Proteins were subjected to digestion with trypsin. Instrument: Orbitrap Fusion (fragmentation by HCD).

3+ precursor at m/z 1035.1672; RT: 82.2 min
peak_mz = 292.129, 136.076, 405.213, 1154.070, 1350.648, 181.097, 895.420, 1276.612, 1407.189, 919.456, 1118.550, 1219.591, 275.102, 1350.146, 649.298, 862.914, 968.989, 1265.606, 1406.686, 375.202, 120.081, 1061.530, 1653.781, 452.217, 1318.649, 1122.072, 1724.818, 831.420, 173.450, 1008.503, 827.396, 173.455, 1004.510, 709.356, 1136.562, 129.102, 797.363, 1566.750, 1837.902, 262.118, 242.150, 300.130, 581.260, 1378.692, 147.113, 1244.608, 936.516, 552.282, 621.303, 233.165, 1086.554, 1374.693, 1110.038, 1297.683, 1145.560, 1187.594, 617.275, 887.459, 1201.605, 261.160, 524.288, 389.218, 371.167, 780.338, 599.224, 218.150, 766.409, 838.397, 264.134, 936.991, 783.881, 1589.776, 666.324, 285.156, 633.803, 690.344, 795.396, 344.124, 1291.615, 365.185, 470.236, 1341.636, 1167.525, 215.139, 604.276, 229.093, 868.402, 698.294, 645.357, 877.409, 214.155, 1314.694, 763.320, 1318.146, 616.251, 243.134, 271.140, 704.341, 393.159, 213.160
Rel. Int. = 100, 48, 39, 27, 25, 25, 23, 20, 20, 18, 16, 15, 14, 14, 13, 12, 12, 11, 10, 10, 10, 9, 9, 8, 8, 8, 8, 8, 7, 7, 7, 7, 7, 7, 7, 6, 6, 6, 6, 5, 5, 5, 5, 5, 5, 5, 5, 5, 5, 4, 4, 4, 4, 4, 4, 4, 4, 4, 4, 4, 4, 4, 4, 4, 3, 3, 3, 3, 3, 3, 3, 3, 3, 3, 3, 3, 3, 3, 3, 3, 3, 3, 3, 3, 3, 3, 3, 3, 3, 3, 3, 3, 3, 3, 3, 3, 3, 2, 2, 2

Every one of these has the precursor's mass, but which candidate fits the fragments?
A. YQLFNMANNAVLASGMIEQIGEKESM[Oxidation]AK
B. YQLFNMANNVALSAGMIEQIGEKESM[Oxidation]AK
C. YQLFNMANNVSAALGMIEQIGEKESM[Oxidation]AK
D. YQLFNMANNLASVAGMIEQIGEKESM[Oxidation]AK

The answer is YQLFNMANNAVLASGMIEQIGEKESM[Oxidation]AK, option A. Tally of matched b and y ions: 36 for A, 32 for B, 28 for C and 28 for D.

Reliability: 99%
Fragment assignments: Imm-F = 120.081 | y1-H2O = 129.102 | Imm-Y = 136.076 | y1 = 147.113 | int(VL) = 213.160 | int(QL-CO) = 214.155 | int(IE-CO) = 215.139 | y2 = 218.150 | int(NN) = 229.093 | int(LF-CO) = 233.165 | int(QL) = 242.150 | int(IE) = 243.134 | int(LF) = 261.160 | int(FN) = 262.118 | a2 = 264.134 | b2-NH3 = 275.102 | int(NAV) = 285.156 | b2 = 292.129 | int(ANN) = 300.130 | y3 = 365.185 | int(ANNA) = 371.167 | int(LFN) = 375.202 | int(QLF) = 389.218 | int(FNM) = 393.159 | b3 = 405.213 | y4 = 452.217 | a4 = 524.288 | b4 = 552.282 | y5 = 581.260 | y6-CH4SO = 645.357 | b5-NH3 = 649.298 | b5 = 666.324 | y6 = 709.356 | b6-NH3 = 780.338 | y14++ = 783.881 | y15-CH4SO++ = 795.396 | b6 = 797.363 | y15++ = 827.396 | y8-CH4SO = 831.420 | y7 = 838.397 | y16++ = 862.914 | b7 = 868.402 | y8-H2O = 877.409 | y17-CH4SO++ = 887.459 | y8 = 895.420 | y17++ = 919.456 | y18-CH4SO++ = 936.991 | y18++ = 968.989 | y19++ = 1004.510 | y9 = 1008.503 | y20++ = 1061.530 | y21-CH4SO++ = 1086.554 | y21-NH3++ = 1110.038 | y21++ = 1118.550 | y22-CH4SO++ = 1122.072 | y10 = 1136.562 | y22-NH3++ = 1145.560 | y22++ = 1154.070 | b10 = 1167.525 | y23-CH4SO++ = 1187.594 | y11-CH4SO = 1201.605 | y23++ = 1219.591 | y24-CH4SO++ = 1244.608 | y11 = 1265.606 | y24++ = 1276.612 | y12-CH4SO = 1314.694 | y25-CH4SO++ = 1318.146 | y25-NH3++ = 1341.636 | y25++ = 1350.146 | y25++ M+1 = 1350.648 | y26-CH4SO++ = 1374.693 | y12 = 1378.692 | y26++ = 1406.686 | y26++ M+1 = 1407.189 | y14 = 1566.750 | y15-CH4SO = 1589.776 | y15 = 1653.781 | y16 = 1724.818 | y17 = 1837.902